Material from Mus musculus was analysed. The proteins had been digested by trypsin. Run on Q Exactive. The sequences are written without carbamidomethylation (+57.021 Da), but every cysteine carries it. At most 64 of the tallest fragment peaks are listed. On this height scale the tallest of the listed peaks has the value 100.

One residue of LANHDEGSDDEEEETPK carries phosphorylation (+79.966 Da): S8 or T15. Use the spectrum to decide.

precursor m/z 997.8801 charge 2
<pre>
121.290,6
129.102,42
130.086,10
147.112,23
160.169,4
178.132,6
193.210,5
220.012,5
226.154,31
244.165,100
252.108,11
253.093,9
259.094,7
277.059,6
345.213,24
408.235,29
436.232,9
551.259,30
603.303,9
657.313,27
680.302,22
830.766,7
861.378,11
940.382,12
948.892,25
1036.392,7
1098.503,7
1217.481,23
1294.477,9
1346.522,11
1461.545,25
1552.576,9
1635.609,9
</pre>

S8 bears the modification, and the peptide is LANHDEGS(ph)DDEEEETPK. Putting the modification on S8 matches y3 at 345.213, y5 at 603.303 and y7 at 861.378; putting it on T15 does not.

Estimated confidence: 0.99
Peak identities:
mz,ion
147.112,y1 +K
244.165,y2 +P
345.213,y3 +T
603.303,y5 +EE
861.378,y7 +EE
436.232,b4
551.259,b5 +D
680.302,b6 +E
129.102,y1-H2O
130.086,y1-NH3
226.154,y2-H2O
1217.481,y11-H3PO4
1346.522,y12-H3PO4
1461.545,y13-H3PO4
1036.392,b10-H3PO4
1294.477,b12-H3PO4
1552.576,b14-H3PO4
408.235,a4
948.892,precursor-H3PO4++
252.108,int(NH)
253.093,int(HD)
259.094,int(EE)